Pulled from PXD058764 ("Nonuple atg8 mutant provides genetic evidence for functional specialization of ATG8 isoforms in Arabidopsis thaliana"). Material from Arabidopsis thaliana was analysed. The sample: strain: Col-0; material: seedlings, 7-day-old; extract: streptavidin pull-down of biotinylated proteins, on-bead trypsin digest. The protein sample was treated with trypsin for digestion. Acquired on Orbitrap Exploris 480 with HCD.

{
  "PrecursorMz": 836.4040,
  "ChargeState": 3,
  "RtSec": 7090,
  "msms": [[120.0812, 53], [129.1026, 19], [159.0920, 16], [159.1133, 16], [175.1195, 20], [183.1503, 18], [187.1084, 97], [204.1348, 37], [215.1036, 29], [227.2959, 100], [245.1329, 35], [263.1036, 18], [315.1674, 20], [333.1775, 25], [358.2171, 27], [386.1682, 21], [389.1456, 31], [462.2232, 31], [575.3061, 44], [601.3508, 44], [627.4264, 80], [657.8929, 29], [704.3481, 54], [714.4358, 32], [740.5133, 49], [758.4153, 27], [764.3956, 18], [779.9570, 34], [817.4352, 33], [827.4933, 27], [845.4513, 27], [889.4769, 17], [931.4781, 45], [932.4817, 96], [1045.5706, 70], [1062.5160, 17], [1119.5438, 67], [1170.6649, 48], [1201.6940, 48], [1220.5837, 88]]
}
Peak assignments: 120.0812 Imm-F; 129.1026 y(1)-H2O; 187.1084 a(2); 204.1348 y(2); 215.1036 b(2); 263.1036 internal FD; 315.1674 y(3)-H2O; 333.1775 y(3); 386.1682 b(4); 462.2232 y(4); 575.3061 y(5); 704.3481 y(6); 764.3956 b(8)-H2O; 817.4352 y(7); 931.4781 y(8); 1062.5160 y(9); 1119.5438 y(10); 1220.5837 y(11)
Match: DVNGPISVFDGSVTGMNLELEEGK
How sure: 99%
Chemical formula: C107H171N27O40S | Calculated mass: 2506.1897 Da | Precursor mass error: +0.2 ppm | Intensity explained: 45% | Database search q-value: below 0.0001 | Observed mass: 2506.190 Da | Residues whose order the peaks leave open: D1-V2, N3-G4, P5-V13, G23-K24